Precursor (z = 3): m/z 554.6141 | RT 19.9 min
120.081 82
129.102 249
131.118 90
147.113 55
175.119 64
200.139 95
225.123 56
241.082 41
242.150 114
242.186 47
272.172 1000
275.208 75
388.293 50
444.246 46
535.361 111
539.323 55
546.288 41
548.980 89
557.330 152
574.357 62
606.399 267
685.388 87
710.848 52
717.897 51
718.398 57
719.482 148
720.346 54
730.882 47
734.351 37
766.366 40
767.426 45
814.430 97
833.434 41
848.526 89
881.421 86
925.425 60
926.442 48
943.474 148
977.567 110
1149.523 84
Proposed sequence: LQDTQDKLFWDPR
Confidence in the match: 90%
PTMs: none
Elemental formula: C75H112N20O23
Monoisotopic mass: 1660.8209 Da
Precursor error: -0.3 ppm
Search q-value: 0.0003
From protein: Spermatogenesis-associated protein 20 (Spata20, Q80YT5)
Taxon: Mus musculus
Neutral mass: 1660.820 Da
Fragment assignments:
175.119  y1
272.172  y2
720.346  y5
833.434  y6
710.848  y11^2
242.150  b2
766.366  y12-17^2
225.123  b2-17
120.081  immonium F
Probable co-eluting peptide: KVESLQEEIAFLKK/3 at m/z 554.65, with y1 147.113, y2 275.208, y3 388.293, b4 444.246, y4 535.361, b5 557.330, y5 606.399, b6 685.388, y6 719.482, b7 814.430, y7 848.526, b8 943.474, y8 977.567

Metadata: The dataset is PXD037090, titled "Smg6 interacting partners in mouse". The sample was sourced from Mus musculus. Recorded for this sample: material: chromatoid body from testis; genotype: control (Smg6 floxed, Ngn3-Cre negative); extract: DDX4 immunoprecipitation (chromatoid body isolation). The proteins were cleaved with trypsin. Instrument and fragmentation method: LTQ Orbitrap Elite, HCD.